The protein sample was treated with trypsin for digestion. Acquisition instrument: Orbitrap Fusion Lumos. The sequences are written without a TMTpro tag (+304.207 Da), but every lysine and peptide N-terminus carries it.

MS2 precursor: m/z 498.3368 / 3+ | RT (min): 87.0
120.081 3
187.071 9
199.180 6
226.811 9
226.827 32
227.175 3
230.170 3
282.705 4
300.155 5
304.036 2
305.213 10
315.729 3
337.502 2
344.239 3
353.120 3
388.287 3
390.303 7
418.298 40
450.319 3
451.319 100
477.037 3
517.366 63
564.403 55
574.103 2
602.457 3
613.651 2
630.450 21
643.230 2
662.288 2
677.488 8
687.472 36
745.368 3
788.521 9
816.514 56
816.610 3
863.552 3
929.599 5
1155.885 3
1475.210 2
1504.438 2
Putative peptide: IVIGELLK
Confidence: 99%
Mods: only the fixed ones | Formula: C58[13C]14H127N11[15N]4O17 | Calculated monoisotopic mass: 1491.9885 Da | Precursor mass error: +0.0 ppm | Intensity explained: 83% | Bond coverage: 7 of 7 | Observed mass: 1491.989 Da
Peak identities:
- 187.071: internal GE
- 199.180: internal LL-CO
- 227.175: internal LL
- 282.705: y2++
- 300.155: internal IGE
- 305.213: intact tag
- 390.303: a1
- 418.298: b1
- 451.319: y1
- 517.366: b2
- 564.403: y2
- 602.457: a3
- 630.450: b3
- 677.488: y3
- 687.472: b4
- 788.521: y4-H2O
- 816.514: b5
- 863.552: y5
- 929.599: b6